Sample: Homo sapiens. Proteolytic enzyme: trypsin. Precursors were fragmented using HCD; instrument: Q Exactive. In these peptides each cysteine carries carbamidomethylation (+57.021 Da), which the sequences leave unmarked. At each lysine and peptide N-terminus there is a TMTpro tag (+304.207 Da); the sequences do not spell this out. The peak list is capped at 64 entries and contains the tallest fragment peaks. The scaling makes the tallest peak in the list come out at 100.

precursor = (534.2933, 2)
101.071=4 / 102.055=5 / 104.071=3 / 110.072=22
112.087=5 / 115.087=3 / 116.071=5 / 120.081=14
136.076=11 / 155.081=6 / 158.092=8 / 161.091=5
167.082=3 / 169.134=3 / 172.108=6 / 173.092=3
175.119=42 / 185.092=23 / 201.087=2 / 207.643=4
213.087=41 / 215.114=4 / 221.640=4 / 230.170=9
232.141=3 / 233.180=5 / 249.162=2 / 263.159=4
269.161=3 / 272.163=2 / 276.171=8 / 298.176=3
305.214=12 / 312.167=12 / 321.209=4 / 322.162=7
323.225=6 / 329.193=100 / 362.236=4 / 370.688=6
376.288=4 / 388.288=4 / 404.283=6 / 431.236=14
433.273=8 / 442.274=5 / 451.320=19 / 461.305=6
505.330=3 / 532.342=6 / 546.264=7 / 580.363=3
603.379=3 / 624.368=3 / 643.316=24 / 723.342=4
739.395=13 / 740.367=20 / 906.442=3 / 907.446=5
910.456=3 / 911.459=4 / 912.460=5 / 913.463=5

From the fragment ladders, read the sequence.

The precursor at m/z 534.2933, charge 2+, has a neutral mass of 1066.572 Da.

Beginning at water plus a proton (19.018), read the y ions from the C-terminus:
y1 175.119: +156.101 = R
y2 232.141: +57.022 = G
y3 329.193: +97.052 = P
Last y ion to whole peptide (MH+): 738.39 = an unread stretch

Take a proton (1.007) as the start and read the b series from the N-terminus:
b1 362.236: +361.229 = G with the terminal +304.21
b2 461.305: +99.069 = V
b3 624.368: +163.063 = Y
b4 739.395: +115.027 = D
Remainder from the last b ion to MH+ minus water: 310.17 = an unread stretch

The peptide GVYDPGR is the match, with a theoretical mass of 1066.573 Da.

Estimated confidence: 0.95
Ion assignments: imm R-NH3 112.087; imm Y 136.076; y1-NH3 158.092; y1 175.119; y2-NH3 215.114; y2 232.141; cleaved tag 305.214; y3-NH3 312.167; y3 329.193; b1 362.236; b2 461.305; b3 624.368; b4 739.395